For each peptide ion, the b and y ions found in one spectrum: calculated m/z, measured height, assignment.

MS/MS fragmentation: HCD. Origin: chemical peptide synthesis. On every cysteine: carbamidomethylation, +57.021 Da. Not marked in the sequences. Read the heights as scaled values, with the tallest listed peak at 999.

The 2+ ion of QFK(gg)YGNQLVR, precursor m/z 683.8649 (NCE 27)
175.119 | 180 "y1"
274.187 | 90 "y2"
276.134 | 50 "b2"
387.271 | 90 "y3"
515.330 | 50 "y4"
518.272 | 150 "b3"
546.301 | 170 "y8^2+"
619.836 | 50 "y9^2+"
629.373 | 90 "y5"
686.394 | 659 "y6"
849.458 | 999 "y7"
980.458 | 40 "b7"
1091.596 | 300 "y8"

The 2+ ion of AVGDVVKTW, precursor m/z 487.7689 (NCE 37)
171.113 | 978 "b2"
205.097 | 375 "y1"
228.134 | 125 "b3"
306.145 | 458 "y2"
343.161 | 166 "b4"
434.240 | 999 "y3"
442.230 | 42 "b5"
533.308 | 270 "y4"
632.377 | 104 "y5"
747.404 | 62 "y6"
770.441 | 83 "b8"
804.425 | 270 "y7"

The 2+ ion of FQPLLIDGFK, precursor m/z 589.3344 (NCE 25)
276.134 | 400 "b2"
351.203 | 20 "y3"
451.771 | 300 "y8^2+"
466.230 | 20 "y4"
579.314 | 30 "y5"
692.398 | 60 "y6"
805.482 | 40 "y7"
902.535 | 999 "y8"

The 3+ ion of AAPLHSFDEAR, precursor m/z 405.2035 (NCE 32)
143.081 | 350 "b2"
175.119 | 280 "y1"
246.156 | 619 "y2"
319.151 | 10 "y5^2+"
375.199 | 470 "y3"
431.196 | 809 "y7^2+"
487.738 | 140 "y8^2+"
490.226 | 480 "y4"
536.265 | 150 "y9^2+"
571.783 | 30 "y10^2+"
637.294 | 320 "y5"
724.326 | 999 "y6"
861.385 | 360 "y7"
974.469 | 80 "y8"

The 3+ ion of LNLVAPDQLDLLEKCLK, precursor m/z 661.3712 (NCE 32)
147.113 | 60 "y1"
228.134 | 919 "b2"
260.197 | 50 "y2"
341.218 | 280 "b3"
420.228 | 110 "y3"
440.287 | 30 "b4"
511.324 | 10 "b5"
548.323 | 110 "y4"
566.326 | 10 "y9^2+"
630.355 | 90 "y10^2+"
677.365 | 110 "y5"
687.869 | 80 "y11^2+"
736.395 | 999 "y12^2+"
771.913 | 759 "y13^2+"
790.449 | 100 "y6"
821.448 | 140 "y14^2+"
877.990 | 80 "y15^2+"
903.533 | 120 "y7"
935.011 | 20 "y16^2+"
1018.560 | 190 "y8"
1131.644 | 90 "y9"
1259.703 | 30 "y10"
1374.730 | 50 "y11"
1471.782 | 100 "y12"
1542.820 | 20 "y13"

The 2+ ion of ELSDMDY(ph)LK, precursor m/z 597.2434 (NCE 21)
147.113 | 160 "y1"
243.134 | 320 "b2"
260.197 | 170 "y2"
330.166 | 30 "b3"
432.664 | 60 "y6^2+"
445.193 | 20 "b4"
476.180 | 819 "y7^2+"
503.227 | 200 "y3"
532.722 | 90 "y8^2+"
618.253 | 669 "y4"
749.294 | 470 "y5"
864.321 | 430 "y6"
951.353 | 999 "y7"

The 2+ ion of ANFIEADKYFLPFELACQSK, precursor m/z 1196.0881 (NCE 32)
147.113 | 10 "y1"
186.087 | 360 "b2"
234.145 | 70 "y2"
333.156 | 709 "b3"
362.203 | 80 "y3"
446.240 | 180 "b4"
522.234 | 370 "y4"
575.282 | 120 "b5"
593.271 | 290 "y5"
646.320 | 50 "b6"
706.355 | 230 "y6"
761.346 | 70 "b7"
815.919 | 40 "y13^2+"
835.398 | 120 "y7"
843.414 | 30 "b14^2+"
889.441 | 60 "b8"
973.472 | 20 "y16^2+"
982.466 | 60 "y8"
1030.014 | 40 "y17^2+"
1052.505 | 170 "b9"
1079.519 | 999 "y9"
1103.548 | 40 "y18^2+"
1192.603 | 240 "y10"
1199.573 | 150 "b10"
1312.657 | 220 "b11"
1339.672 | 240 "y11"
1502.735 | 230 "y12"
1556.778 | 20 "b13"
1630.830 | 70 "y13"
1745.857 | 60 "y14"
1816.894 | 50 "y15"
1945.936 | 60 "y16"

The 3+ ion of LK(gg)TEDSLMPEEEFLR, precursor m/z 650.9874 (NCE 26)
175.119 | 20 "y1"
288.203 | 10 "y2"
356.229 | 10 "b2"
394.693 | 20 "b6^2+"
435.271 | 20 "y3"
451.235 | 50 "b7^2+"
460.230 | 919 "y7^2+"
516.755 | 30 "b8^2+"
525.750 | 110 "y8^2+"
564.314 | 40 "y4"
693.357 | 80 "y5"
701.346 | 20 "b5"
788.378 | 150 "b6"
822.399 | 70 "y6"
901.463 | 589 "b7"
919.452 | 999 "y7"
1032.503 | 260 "b8"
1050.492 | 60 "y8"

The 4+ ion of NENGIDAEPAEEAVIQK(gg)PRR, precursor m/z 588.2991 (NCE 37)
175.119 | 120 "y1"
244.093 | 100 "b2"
358.136 | 40 "b3"
399.738 | 40 "y5^2+"
415.157 | 90 "b4"
428.273 | 20 "y3"
456.280 | 80 "y6^2+"
503.283 | 120 "y12^3+"
505.815 | 80 "y7^2+"
528.241 | 30 "b5"
541.333 | 290 "y8^2+"
605.854 | 330 "y9^2+"
643.268 | 90 "b6"
670.376 | 529 "y10^2+"
705.894 | 609 "y11^2+"
714.305 | 20 "b7"
754.421 | 999 "y12^2+"
798.469 | 30 "y5"
818.942 | 30 "y13^2+"
843.348 | 40 "b8"
854.460 | 40 "y14^2+"
911.553 | 20 "y6"
911.974 | 60 "y15^2+"

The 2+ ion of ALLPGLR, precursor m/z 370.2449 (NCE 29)
175.119 | 100 "y1"
185.128 | 370 "b2"
221.642 | 220 "y4^2+"
278.184 | 20 "y5^2+"
345.224 | 80 "y3"
442.277 | 999 "y4"
555.361 | 280 "y5"
668.445 | 20 "y6"

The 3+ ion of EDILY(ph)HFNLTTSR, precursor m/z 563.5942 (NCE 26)
175.119 | 30 "y1"
245.077 | 140 "b2"
358.161 | 20 "b3"
363.199 | 150 "y3"
464.246 | 240 "y4"
488.254 | 90 "y8^2+"
577.330 | 90 "y5"
609.769 | 849 "y9^2+"
666.311 | 999 "y10^2+"
691.373 | 60 "y6"
722.853 | 280 "y11^2+"
780.366 | 90 "y12^2+"
838.442 | 60 "y7"

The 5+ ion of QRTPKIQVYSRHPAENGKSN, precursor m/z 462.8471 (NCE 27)
133.061 | 130 "y1"
220.093 | 50 "y2"
242.154 | 20 "b6^3+"
306.185 | 20 "b5^2+"
348.188 | 10 "y3"
362.727 | 30 "b6^2+"
386.215 | 20 "b3"
405.209 | 110 "y4"
408.696 | 260 "y8^2+"
426.756 | 40 "b7^2+"
453.261 | 120 "b11^3+"
476.290 | 50 "b8^2+"
498.948 | 999 "b12^3+"
519.252 | 150 "y5"
529.594 | 10 "y14^3+"
531.299 | 30 "b13^3+"
554.978 | 160 "b14^3+"
567.289 | 30 "y15^3+"
597.992 | 90 "b15^3+"
598.792 | 40 "y11^2+"
611.362 | 60 "b5"
636.006 | 20 "b16^3+"
648.295 | 130 "y6"
655.013 | 30 "b17^3+"
679.389 | 130 "b11^2+"
680.324 | 30 "y12^2+"
719.332 | 30 "y7"
724.446 | 10 "b6"
747.918 | 20 "b12^2+"

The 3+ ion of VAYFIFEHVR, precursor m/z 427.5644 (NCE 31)
171.113 | 160 "b2"
175.119 | 180 "y1"
206.127 | 30 "y3^2+"
274.187 | 100 "y2"
334.176 | 30 "b3"
344.182 | 140 "y5^2+"
400.724 | 90 "y6^2+"
411.246 | 290 "y3"
474.259 | 90 "y7^2+"
540.289 | 370 "y4"
555.790 | 40 "y8^2+"
687.357 | 999 "y5"
800.441 | 350 "y6"
947.510 | 170 "y7"